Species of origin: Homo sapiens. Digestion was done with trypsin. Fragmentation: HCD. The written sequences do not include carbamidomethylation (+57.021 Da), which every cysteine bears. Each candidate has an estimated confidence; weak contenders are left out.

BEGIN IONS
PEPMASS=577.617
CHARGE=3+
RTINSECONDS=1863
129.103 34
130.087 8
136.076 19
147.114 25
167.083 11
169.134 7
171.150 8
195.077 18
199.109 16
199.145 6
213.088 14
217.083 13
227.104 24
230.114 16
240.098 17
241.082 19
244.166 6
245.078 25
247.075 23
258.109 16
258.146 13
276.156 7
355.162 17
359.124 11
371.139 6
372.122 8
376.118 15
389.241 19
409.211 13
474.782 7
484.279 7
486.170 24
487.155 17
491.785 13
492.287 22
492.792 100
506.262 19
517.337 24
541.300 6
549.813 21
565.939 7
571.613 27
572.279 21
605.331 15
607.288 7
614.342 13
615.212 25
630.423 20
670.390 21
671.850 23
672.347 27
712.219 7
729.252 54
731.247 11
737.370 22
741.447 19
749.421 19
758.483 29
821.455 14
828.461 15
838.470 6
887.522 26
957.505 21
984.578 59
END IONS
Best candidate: QEMDENPQ(+0.98)QLKLEK
Probability correct: 0.95
Close rivals: none in contention
Modifications: deamidation on Q8
Elemental formula: C72H119N19O28S
Intensity explained: 74%
From protein: B-cell antigen receptor complex-associated protein beta chain (CD79B, P40259)
Organism: Homo sapiens
Measured neutral mass: 1729.829 Da
Assignments: 147.114 (y1); 276.156 (y2); 389.241 (y3); 517.337 (y4); 630.423 (y5); 758.483 (y6); 887.522 (y7); 984.578 (y8); 492.792 (y8²⁺); 549.813 (y9²⁺); 614.342 (y10²⁺); 671.850 (y11²⁺); 737.370 (y12²⁺); 258.109 (b2); 129.103 (y1-H2O); 130.087 (y1-NH3); 258.146 (y2-H2O); 741.447 (y6-NH3); 484.279 (y8-NH3²⁺); 541.300 (y9-NH3²⁺); 605.331 (y10-H2O²⁺); 240.098 (b2-H2O); 241.082 (b2-NH3); 371.139 (b3-H2O); 372.122 (b3-NH3); 486.170 (b4-H2O); 487.155 (b4-NH3); 615.212 (b5-H2O); 729.252 (b6-H2O); 230.114 (a2); 571.613 (p-H2O³⁺); 199.109 (internal PQ(+0.98)-CO); 217.083 (internal DE-CO); 227.104 (internal PQ(+0.98)); 245.078 (internal DE); 247.075 (internal MD); 355.162 (internal PQ(+0.98)Q); 359.124 (internal DEN); 376.118 (internal EMD); 672.347 (y11²⁺ isotope)